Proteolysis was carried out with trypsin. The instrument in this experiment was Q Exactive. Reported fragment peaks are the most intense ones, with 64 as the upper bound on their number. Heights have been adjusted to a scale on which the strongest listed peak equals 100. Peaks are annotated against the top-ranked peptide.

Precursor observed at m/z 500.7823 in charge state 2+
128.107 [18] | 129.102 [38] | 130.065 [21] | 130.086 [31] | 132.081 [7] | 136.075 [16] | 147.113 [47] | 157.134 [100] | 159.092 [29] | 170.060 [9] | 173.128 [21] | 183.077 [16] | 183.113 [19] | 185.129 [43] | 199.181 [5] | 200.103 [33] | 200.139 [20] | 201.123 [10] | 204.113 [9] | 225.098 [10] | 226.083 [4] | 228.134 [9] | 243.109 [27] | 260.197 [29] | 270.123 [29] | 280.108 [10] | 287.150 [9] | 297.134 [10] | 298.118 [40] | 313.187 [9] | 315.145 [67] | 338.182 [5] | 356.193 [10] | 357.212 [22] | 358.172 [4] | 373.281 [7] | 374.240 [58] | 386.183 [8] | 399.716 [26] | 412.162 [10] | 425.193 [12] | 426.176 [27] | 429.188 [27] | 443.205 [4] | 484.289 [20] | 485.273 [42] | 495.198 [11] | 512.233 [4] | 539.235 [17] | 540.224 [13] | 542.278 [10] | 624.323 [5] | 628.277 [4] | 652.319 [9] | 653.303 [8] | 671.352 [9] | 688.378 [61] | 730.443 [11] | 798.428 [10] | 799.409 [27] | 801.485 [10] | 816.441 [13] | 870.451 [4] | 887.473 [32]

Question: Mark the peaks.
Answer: {"y1-H2O": 129.102, "y1-NH3": 130.086, "y1": 147.113, "a2": 157.134, "imm W": 159.092, "b2": 185.129, "int. AQ": 200.103, "int. NI-CO": 200.139, "int. NI": 228.134, "int. QN": 243.109, "y2": 260.197, "int. QW-CO": 287.150, "b3": 313.187, "int. QW": 315.145, "int. QNI": 356.193, "y3-NH3": 357.212, "y3": 374.240, "int. AQW": 386.183, "int. WQN": 429.188, "int. QWQ": 443.205, "y4-H2O": 484.289, "y4-NH3": 485.273, "y5-NH3": 671.352, "y5": 688.378, "y6-NH3": 799.409, "y6": 816.441, "y7-NH3": 870.451, "y7": 887.473}

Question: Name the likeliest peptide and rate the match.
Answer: IAQWQNIK
Conf.: 99%

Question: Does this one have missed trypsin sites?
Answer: No.